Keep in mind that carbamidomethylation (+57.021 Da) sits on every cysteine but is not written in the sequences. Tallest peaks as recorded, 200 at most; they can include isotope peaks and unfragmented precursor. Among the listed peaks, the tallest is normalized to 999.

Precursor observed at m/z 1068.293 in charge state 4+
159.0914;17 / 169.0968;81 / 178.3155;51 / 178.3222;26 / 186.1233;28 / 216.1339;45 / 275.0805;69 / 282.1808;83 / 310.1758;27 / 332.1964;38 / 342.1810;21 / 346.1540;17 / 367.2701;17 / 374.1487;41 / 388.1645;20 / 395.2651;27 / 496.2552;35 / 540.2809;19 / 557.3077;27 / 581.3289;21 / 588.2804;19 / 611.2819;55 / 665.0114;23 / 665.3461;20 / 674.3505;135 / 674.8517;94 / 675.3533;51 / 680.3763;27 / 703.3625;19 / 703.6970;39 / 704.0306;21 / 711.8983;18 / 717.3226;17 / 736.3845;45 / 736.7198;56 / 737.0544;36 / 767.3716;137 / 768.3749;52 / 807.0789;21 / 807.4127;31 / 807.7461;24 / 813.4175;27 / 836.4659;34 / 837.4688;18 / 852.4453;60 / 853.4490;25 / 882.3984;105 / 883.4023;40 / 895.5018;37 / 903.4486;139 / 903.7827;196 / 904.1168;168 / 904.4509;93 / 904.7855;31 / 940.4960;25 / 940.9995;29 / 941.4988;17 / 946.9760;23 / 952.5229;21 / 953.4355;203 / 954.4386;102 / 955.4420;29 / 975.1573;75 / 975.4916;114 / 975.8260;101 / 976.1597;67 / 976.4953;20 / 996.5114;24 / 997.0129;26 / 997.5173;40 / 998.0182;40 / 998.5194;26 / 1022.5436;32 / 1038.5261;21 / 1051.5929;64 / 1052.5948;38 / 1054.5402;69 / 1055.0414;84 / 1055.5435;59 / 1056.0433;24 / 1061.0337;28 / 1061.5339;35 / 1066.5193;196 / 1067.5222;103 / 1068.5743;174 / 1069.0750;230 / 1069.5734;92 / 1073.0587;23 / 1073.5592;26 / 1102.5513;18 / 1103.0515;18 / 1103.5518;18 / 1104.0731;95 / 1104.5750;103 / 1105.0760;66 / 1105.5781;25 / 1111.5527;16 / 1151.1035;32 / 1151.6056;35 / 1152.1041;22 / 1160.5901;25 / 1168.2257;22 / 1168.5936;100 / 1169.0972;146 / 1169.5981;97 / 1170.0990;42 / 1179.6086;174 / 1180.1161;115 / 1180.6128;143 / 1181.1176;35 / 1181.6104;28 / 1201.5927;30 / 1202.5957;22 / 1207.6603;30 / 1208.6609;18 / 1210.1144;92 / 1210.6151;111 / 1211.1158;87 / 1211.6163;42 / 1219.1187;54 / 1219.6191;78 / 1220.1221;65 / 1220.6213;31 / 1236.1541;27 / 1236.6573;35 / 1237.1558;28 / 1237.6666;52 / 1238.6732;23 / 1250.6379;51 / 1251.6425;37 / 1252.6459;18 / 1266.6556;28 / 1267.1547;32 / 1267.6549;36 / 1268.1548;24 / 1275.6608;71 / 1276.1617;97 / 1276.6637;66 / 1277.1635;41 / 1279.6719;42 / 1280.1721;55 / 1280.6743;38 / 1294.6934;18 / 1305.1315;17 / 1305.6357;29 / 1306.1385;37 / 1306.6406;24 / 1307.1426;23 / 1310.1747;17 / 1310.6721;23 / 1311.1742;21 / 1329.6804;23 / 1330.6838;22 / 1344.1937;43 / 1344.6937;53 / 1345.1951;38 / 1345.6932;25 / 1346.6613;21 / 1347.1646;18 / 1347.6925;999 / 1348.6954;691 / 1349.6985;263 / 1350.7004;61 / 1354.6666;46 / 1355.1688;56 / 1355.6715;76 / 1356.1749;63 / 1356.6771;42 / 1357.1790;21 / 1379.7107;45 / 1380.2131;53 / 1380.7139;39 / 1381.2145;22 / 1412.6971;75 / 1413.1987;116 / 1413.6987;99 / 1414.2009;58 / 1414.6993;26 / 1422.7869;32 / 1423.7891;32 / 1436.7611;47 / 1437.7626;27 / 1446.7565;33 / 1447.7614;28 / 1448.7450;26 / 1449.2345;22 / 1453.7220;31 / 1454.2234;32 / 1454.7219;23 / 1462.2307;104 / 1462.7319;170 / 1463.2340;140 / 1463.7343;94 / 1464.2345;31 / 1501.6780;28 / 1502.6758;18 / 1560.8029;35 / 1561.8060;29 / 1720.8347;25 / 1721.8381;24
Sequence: SKPPFPAAVGVWGKPTCVNNVETLCNVPAIIADGVDWYK
Reliability: 0.99
Mods: only the fixed ones; Molecular formula: C195H297N49O55S2; Measured neutral mass: 4269.143 Da
Ions assigned: 310.1758 y2; 496.2552 y3; 611.2819 y4; 767.3716 y6; 882.3984 y7; 953.4355 y8; 1066.5193 y9; 1179.6086 y10; 1250.6379 y11; 1347.6925 y12; 674.3505 y12++; 1446.7565 y13; 1560.8029 y14; 1720.8347 y15; 216.1339 b2; 557.3077 b5; 895.5018 b9; 952.5229 b10; 1051.5929 b11; 1237.6666 b12; 1294.6934 b13; 1422.7869 b14; 711.8983 b14++; 940.4960 b18++; 997.5173 b19++; 1054.5402 b20++; 703.3625 b20+++; 1104.0731 b21++; 736.3845 b21+++; 1168.5936 b22++; 1219.1187 b23++; 1275.6608 b24++; 1412.6971 b26++; 1462.2307 b27++; 975.1573 b27+++; 1329.6804 y12-H2O; 540.2809 b5-NH3; 1210.1144 b23-H2O++; 1266.6556 b24-H2O++; 1346.6613 b25-H2O++; 1453.7220 b27-NH3++; 169.0968 int PA; 186.1233 int GK; 275.0805 int CN; 282.1808 int PAI; 342.1810 int PPF; 374.1487 int CVN; 388.1645 int LCN; 395.2651 int PAII; 581.3289 int PAIIAD; 159.0914 Imm-W; 674.8517 y12++ isotope; 675.3533 y12++ 2nd isotope; 703.6970 b20+++ isotope; 704.0306 b20+++ 2nd isotope; 736.7198 b21+++ isotope; 737.0544 b21+++ 2nd isotope; 768.3749 y6 isotope; 883.4023 y7 isotope; 940.9995 b18++ isotope; 941.4988 b18++ 2nd isotope; 954.4386 y8 isotope; 955.4420 y8 2nd isotope; 975.4916 b27+++ isotope; 975.8260 b27+++ 2nd isotope; 976.1597 b27+++ 3rd isotope; 998.0182 b19++ isotope; 998.5194 b19++ 2nd isotope; 1052.5948 b11 isotope; 1055.0414 b20++ isotope; 1055.5435 b20++ 2nd isotope; 1056.0433 b20++ 3rd isotope; 1067.5222 y9 isotope; 1104.5750 b21++ isotope; 1105.0760 b21++ 2nd isotope; 1105.5781 b21++ 3rd isotope; 1169.0972 b22++ isotope; 1169.5981 b22++ 2nd isotope; 1170.0990 b22++ 3rd isotope; 1180.6128 y10 isotope; 1181.6104 y10 2nd isotope; 1210.6151 b23-H2O++ isotope; 1211.1158 b23-H2O++ 2nd isotope; 1211.6163 b23-H2O++ 3rd isotope; 1219.6191 b23++ isotope; 1220.1221 b23++ 2nd isotope; 1220.6213 b23++ 3rd isotope; 1238.6732 b12 isotope; 1251.6425 y11 isotope; 1252.6459 y11 2nd isotope; 1267.1547 b24-H2O++ isotope; 1267.6549 b24-H2O++ 2nd isotope; 1268.1548 b24-H2O++ 3rd isotope; 1276.1617 b24++ isotope; 1276.6637 b24++ 2nd isotope; 1277.1635 b24++ 3rd isotope; 1330.6838 y12-H2O isotope; 1347.1646 b25-H2O++ isotope; 1348.6954 y12 isotope; 1349.6985 y12 2nd isotope; 1350.7004 y12 3rd isotope; 1413.1987 b26++ isotope; 1413.6987 b26++ 2nd isotope; 1414.2009 b26++ 3rd isotope; 1423.7891 b14 isotope; 1447.7614 y13 isotope; 1454.2234 b27-NH3++ isotope; 1454.7219 b27-NH3++ 2nd isotope; 1462.7319 b27++ isotope; 1463.2340 b27++ 2nd isotope; 1463.7343 b27++ 3rd isotope; 1561.8060 y14 isotope; 1721.8381 y15 isotope

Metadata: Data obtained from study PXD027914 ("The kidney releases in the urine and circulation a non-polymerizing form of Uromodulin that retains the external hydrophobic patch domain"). Sample conditions: organism: Homo sapiens; method: Orbitrap Fusion Lumos, trypsin digest, EThcD. The proteins had been digested by trypsin. Frag. method: HCD.